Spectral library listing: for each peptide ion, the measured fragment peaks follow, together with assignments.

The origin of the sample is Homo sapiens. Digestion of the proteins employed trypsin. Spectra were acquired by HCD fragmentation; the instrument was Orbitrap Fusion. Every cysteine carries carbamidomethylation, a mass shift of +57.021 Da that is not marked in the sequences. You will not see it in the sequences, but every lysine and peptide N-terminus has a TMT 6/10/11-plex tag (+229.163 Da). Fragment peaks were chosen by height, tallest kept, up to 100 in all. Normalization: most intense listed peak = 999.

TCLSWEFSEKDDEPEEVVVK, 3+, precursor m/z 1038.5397
* 120.081/70 = imm(F)
* 136.075/61
* 138.055/66
* 156.123/32
* 159.092/46 = imm(W)
* 173.150/80
* 175.119/110
* 175.156/98
* 186.152/41
* 188.159/74
* 204.086/38
* 226.257/129
* 226.290/72
* 227.103/58 = int EP
* 230.170/999 = cleaved tag
* 248.180/202
* 287.192/56
* 303.224/63 = a1
* 313.244/38
* 331.216/142 = b1
* 356.145/87 = int EPE
* 376.275/528 = y1
* 386.262/38
* 455.210/37
* 463.255/49 = a2
* 475.343/315 = y2
* 487.309/59 = int EK
* 491.247/194 = b2
* 574.413/230 = y3
* 576.335/110 = a3
* 579.294/37
* 580.297/38
* 600.389/137
* 602.306/115
* 604.333/119 = b3
* 673.484/93 = y4
* 691.364/161 = b4
* 713.478/166
* 770.502/103
* 802.523/56 = y5
* 849.450/72 = a5
* 863.951/39 = b10++
* 872.976/60 = y11++
* 873.493/58
* 877.436/100 = b5
* 908.472/36
* 921.458/130 = b11++
* 930.494/35
* 931.558/45 = y6
* 938.579/75
* 942.973/32
* 978.483/56
* 978.971/325 = b12++
* 981.014/32 = y13++
* 981.508/58 = y13++ 13C
* 995.602/51
* 1006.484/144 = b6
* 1011.624/63
* 1028.621/252 = y7
* 1029.652/113
* 1030.009/59
* 1032.535/63 = p-H2O+++
* 1043.499/134 = b13++
* 1055.062/36
* 1080.501/52
* 1139.640/62 = y8-H2O
* 1143.048/32
* 1153.549/74 = b7
* 1156.544/58 = b15++
* 1157.663/150 = y8
* 1207.574/50
* 1212.086/43
* 1212.587/73 = a8
* 1221.064/108 = b16++
* 1240.593/53 = b8
* 1255.627/36 = y17++
* 1256.134/67 = y17++ 13C
* 1256.604/49
* 1270.613/86 = b17++
* 1271.083/88
* 1272.676/78 = y9
* 1320.629/73
* 1341.675/32
* 1353.614/44
* 1369.653/77 = b9
* 1387.680/83
* 1388.705/55
* 1392.685/33
* 1393.139/32
* 1400.690/32
* 1442.707/42
* 1470.245/46
* 1470.719/58
* 1478.738/80
* 1479.236/165
* 1481.725/49
* 1799.795/39
* 1800.810/53
* 1803.842/32
* 1956.964/38 = b12
Confidence in the match: very high

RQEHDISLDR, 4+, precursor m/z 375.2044
* 158.056/42
* 158.092/114 = y1-NH3
* 173.128/201 = int IS-CO
* 175.119/504 = y1
* 183.112/36 = int IS-H2O
* 201.123/175 = int IS
* 226.271/145
* 230.170/59 = cleaved tag
* 245.480/26
* 251.483/494
* 260.815/180 = b4+++
* 273.119/172 = y2-NH3
* 275.162/151
* 290.144/201 = y2
* 291.144/34
* 299.157/256 = b5+++
* 308.191/182
* 321.514/126
* 322.189/347 = b3++
* 327.520/104
* 359.200/34
* 368.206/36
* 382.205/88 = b4-NH3++
* 382.721/40
* 386.201/47 = y3-NH3
* 386.271/26 = b1
* 390.718/353 = b4++
* 399.232/112
* 403.230/209 = y3
* 412.238/145
* 439.719/110 = b5-NH3++
* 444.020/26
* 447.734/77
* 448.232/999 = b5++
* 482.828/35
* 490.261/551 = y4
* 497.300/30 = b2-NH3
* 603.348/50 = y5
* 626.346/77 = b3-NH3
* 643.364/53
* 738.323/39
* 741.324/40
* 944.201/27
* 1297.905/30
* 1453.836/29
Confidence in the match: very high

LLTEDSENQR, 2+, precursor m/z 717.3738
* 136.075/76
* 158.092/97 = y1-NH3
* 159.091/34
* 171.090/46
* 173.149/66
* 175.118/328 = y1
* 176.159/38
* 185.872/35
* 186.152/41
* 187.711/37
* 188.160/49
* 204.808/34
* 217.082/36 = int SE
* 226.258/119
* 230.169/999 = cleaved tag
* 248.178/39
* 286.151/99 = y2-NH3
* 303.178/50 = y2
* 315.257/198 = a1
* 343.254/382 = b1
* 348.495/36
* 376.274/64
* 377.289/38
* 400.193/76 = y3-NH3
* 417.220/195 = y3
* 428.338/43 = a2
* 456.338/181 = b2
* 546.261/49 = y4
* 557.381/80 = b3
* 616.387/46
* 633.293/505 = y5
* 686.426/115 = b4
* 708.888/41
* 748.321/80 = y6
* 801.452/319 = b5
* 888.482/105 = b6
* 978.412/161 = y8
* 989.524/75
* 1017.519/115 = b7
* 1091.495/244 = y9
* 1131.563/75 = b8
* 1204.577/113
* 1259.616/58 = b9
* 1260.612/58 = b9 13C
* 1261.590/85
* 1275.603/130
* 1276.623/215
* 1278.618/327
* 1279.616/398
Confidence in the match: very high

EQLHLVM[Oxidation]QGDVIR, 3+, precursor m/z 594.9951
* 120.080/72
* 136.076/32
* 158.093/43 = y1-NH3
* 175.118/243 = y1
* 185.165/111 = int LV-CO
* 202.081/26
* 213.160/30 = int LV
* 223.155/79
* 226.266/225
* 226.297/48
* 230.169/224 = cleaved tag
* 248.182/56
* 257.167/37
* 271.176/49 = y2-NH3
* 288.202/47 = y2
* 316.265/27
* 344.200/26
* 344.252/30
* 355.160/47
* 355.212/561
* 359.212/115 = b1
* 369.209/778 = b4++
* 376.279/152
* 387.272/223 = y3
* 392.702/28
* 411.754/29
* 425.750/165 = b5++
* 459.277/54 = a2
* 461.789/35
* 475.286/63 = b6++
* 486.269/32
* 487.270/532 = b2
* 502.299/51 = y4
* 542.300/31 = y5-NH3
* 559.314/147 = y5
* 572.359/231 = a3
* 580.365/62
* 600.353/999 = b3
* 602.288/160
* 670.351/96 = y6-NH3
* 677.390/38
* 685.371/41
* 687.377/141 = y6
* 694.411/37
* 709.423/85
* 710.412/40
* 715.376/35
* 730.422/33
* 731.437/37
* 737.404/193 = b4
* 744.389/33
* 753.398/43
* 765.439/31
* 766.451/41
* 770.413/401 = y7-CH4SO
* 784.413/46
* 785.404/44
* 802.429/49
* 834.414/43 = y7
* 850.490/42 = b5
* 869.481/389 = y8-CH4SO
* 916.451/71 = y8-NH3
* 917.458/72 = y8-NH3 13C
* 933.485/56 = y8
* 982.563/182 = y9-CH4SO
* 1647.074/31
Confidence in the match: very high

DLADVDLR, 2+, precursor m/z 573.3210
* 120.080/120
* 136.075/49
* 141.102/33
* 155.081/22
* 156.113/59
* 158.092/98 = y1-NH3
* 169.133/22
* 173.149/56
* 175.090/27
* 175.118/353 = y1
* 175.155/20
* 176.160/34
* 184.060/18
* 185.091/104
* 186.153/32
* 188.159/32
* 201.087/60
* 201.123/41
* 203.084/26
* 212.102/20
* 213.086/376
* 226.261/77
* 226.294/20
* 227.066/58
* 229.081/22
* 229.167/18
* 230.170/857 = cleaved tag
* 248.180/255
* 250.119/26
* 253.165/28
* 255.146/17
* 271.175/82 = y2-NH3
* 273.212/55
* 284.123/18
* 288.202/999 = y2
* 298.121/17
* 301.245/19
* 313.243/48
* 315.260/31
* 317.201/18 = a1
* 329.238/22
* 330.271/66
* 331.218/42
* 333.217/25
* 343.254/76
* 344.126/57
* 345.195/209 = b1
* 361.211/54
* 376.275/151
* 386.260/19
* 430.285/55 = a2
* 444.299/62
* 458.280/90 = b2
* 460.263/50
* 472.303/26
* 473.295/42
* 483.794/32
* 484.290/20 = y4-H2O
* 487.304/55
* 499.297/20
* 501.306/28
* 502.299/87 = y4
* 504.332/42
* 505.322/44
* 507.310/29
* 513.360/39
* 529.319/65 = b3
* 545.352/51
* 546.344/18
* 570.341/39
* 584.316/29
* 586.340/23
* 602.332/222
* 617.417/20
* 621.350/17
* 644.343/341 = b4
* 685.375/24
* 688.357/21 = y6
* 699.420/19
* 729.424/23
* 730.438/35
* 743.420/48 = b5
* 783.440/18 = y7-H2O
* 786.435/40
* 796.416/19
* 799.428/20
* 801.450/91 = y7
* 802.443/32
* 814.411/298
* 857.441/19
* 858.439/355 = b6
* 916.466/20
* 917.466/22
* 945.455/47
* 971.505/18
* 987.510/41
* 988.513/47
* 989.520/62
* 990.512/63
* 991.547/38
Confidence in the match: very high